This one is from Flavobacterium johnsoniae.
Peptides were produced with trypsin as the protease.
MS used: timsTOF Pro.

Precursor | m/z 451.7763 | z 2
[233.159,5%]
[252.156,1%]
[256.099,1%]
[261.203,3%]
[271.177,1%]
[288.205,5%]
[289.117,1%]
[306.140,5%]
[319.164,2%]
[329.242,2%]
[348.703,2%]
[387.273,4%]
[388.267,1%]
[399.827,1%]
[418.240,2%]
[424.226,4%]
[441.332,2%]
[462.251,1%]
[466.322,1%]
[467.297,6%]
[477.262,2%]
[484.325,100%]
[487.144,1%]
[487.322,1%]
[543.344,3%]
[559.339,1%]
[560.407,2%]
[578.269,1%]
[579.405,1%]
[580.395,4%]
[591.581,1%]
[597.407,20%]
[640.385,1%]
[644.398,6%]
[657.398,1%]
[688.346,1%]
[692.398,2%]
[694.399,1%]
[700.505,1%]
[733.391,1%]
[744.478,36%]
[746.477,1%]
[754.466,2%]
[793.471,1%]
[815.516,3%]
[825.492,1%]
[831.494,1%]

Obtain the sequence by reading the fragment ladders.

The precursor appears at m/z 451.7763 with charge 2+; its neutral mass is 901.538 Da.

y-ion ladder, read starting at the C-terminus, from H2O plus a proton (19.018):
y2 288.205: +269.187 = a gap (could be L/I + R, in either order)
y3 387.273: +99.068 = V
y4 484.325: +97.052 = P
y5 597.407: +113.082 = L/I
y6 744.478: +147.071 = F
y7 815.516: +71.038 = A
The gap from the last y ion to the whole peptide (MH+) is 87.03, which corresponds to S

That gives SAFLPV[gap 269.187]; these steps do not settle the rest. L = Leu or Ile.

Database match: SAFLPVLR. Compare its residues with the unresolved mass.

LR accounts for the 269.187 gap (calc. 269.185).
Whole peptide: calculated 901.539 Da, measured 901.538.

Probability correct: 99%
What each peak is: 271.177 [y2-NH3+], 288.205 [y2+], 306.140 [b3+], 387.273 [y3+], 467.297 [y4-NH3+], 484.325 [y4+], 597.407 [y5+], 744.478 [y6+], 815.516 [y7+]